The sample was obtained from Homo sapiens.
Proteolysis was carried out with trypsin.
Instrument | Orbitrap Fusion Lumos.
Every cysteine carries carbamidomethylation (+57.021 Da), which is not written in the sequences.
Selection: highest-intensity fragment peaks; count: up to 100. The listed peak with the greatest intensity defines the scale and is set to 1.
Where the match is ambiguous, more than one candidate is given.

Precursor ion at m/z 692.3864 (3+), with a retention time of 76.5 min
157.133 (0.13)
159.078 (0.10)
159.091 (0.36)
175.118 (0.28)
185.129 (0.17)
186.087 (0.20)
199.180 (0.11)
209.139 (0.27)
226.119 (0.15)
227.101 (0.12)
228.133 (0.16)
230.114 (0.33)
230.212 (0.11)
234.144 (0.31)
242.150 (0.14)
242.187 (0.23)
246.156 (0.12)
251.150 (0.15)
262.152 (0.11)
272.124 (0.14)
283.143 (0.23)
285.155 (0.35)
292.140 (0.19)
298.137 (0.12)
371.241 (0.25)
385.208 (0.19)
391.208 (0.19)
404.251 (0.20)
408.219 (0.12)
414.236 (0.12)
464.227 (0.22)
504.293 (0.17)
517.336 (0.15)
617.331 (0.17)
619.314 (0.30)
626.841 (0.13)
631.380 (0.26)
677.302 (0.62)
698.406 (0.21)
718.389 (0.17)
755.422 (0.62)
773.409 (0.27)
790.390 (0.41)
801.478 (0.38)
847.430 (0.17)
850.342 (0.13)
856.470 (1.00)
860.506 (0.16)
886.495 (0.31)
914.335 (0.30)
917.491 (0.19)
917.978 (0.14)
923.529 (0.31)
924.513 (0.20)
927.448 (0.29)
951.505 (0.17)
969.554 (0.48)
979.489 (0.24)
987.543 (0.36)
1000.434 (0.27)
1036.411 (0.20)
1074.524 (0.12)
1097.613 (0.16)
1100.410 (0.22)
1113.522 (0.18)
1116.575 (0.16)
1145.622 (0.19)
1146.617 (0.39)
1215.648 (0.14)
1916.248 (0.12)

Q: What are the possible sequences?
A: LKPGHVLDVEGEGLNLGISK (0.99)

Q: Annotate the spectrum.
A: 856.470 b17-NH3++, 969.554 y10-H2O, 801.478 y8, 987.543 y10, 285.155 internal-GLN, 234.144 y2, 631.380 y6, 242.187 b2, 404.251 y4, 292.140 internal-PGH, 391.208 internal-PGHV, 917.491 y18++, 1145.622 b11, 504.293 internal-PGHVL, 1116.575 y11, 860.506 b8, 517.336 y5, 1215.648 y12

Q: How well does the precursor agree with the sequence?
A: Compared with the calculated m/z (692.3880), the error amounts to -2.4 ppm.

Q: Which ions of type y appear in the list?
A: y2, y4, y5, y6, y8, y10, y11, y12 and y18.